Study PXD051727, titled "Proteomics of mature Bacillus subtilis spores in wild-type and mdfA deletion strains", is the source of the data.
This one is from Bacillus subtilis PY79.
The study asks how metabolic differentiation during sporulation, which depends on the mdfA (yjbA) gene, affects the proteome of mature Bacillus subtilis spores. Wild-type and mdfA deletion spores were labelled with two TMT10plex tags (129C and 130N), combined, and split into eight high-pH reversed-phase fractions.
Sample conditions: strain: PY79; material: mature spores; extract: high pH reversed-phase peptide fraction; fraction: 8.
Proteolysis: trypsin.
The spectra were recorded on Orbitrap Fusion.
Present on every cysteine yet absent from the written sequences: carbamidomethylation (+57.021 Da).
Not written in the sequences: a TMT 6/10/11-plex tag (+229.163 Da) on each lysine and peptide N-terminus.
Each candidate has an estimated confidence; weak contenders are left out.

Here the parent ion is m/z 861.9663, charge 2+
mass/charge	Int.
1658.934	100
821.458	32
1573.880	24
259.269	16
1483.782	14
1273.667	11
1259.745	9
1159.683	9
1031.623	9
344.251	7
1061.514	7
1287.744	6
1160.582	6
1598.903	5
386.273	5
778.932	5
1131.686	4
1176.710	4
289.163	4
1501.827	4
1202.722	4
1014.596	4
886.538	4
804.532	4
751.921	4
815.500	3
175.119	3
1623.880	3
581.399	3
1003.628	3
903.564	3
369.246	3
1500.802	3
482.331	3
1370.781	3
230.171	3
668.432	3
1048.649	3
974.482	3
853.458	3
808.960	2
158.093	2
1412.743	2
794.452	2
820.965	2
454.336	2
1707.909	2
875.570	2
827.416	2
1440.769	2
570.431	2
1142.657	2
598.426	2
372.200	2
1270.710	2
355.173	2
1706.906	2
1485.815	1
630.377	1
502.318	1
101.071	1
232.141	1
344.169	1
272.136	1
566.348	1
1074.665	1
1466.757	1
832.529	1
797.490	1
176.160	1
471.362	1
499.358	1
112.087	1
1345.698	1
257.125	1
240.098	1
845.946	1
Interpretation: RLVSFAQQQM[Oxidation]GGR
P(correct): 0.99
Elemental formula: C70[13C]4H124N23[15N]O21S | Share of listed intensity explained: 34% | Backbone bonds with an ion: 11 of 12 | Order not fixed by the main ion series: S4-F5
Peak identities: 101.071 immonium Q, 112.087 immonium R-NH3, 158.093 y1-NH3, 175.119 y1, 230.171 intact tag, 232.141 y2, 272.136 y3-NH3, 289.163 y3, 372.200 y4-CH4SO, 386.273 b1, 471.362 a2, 482.331 b2-NH3, 499.358 b2, 570.431 a3, 581.399 b3-NH3, 598.426 b3, 668.432 b4-NH3, 804.532 a5, 815.500 b5-NH3, 827.416 y8-CH4SO, 832.529 b5, 853.458 parent-NH3++, 875.570 a6, 886.538 b6-NH3, 903.564 b6, 974.482 y9-CH4SO, 1003.628 a7, 1014.596 b7-NH3, 1031.623 b7, 1061.514 y10-CH4SO, 1131.686 a8, 1142.657 b8-NH3, 1159.683 b8, 1160.582 y11-CH4SO, 1259.745 a9, 1270.710 b9-NH3, 1273.667 y12-CH4SO, 1287.744 b9, 1370.781 b10-CH4SO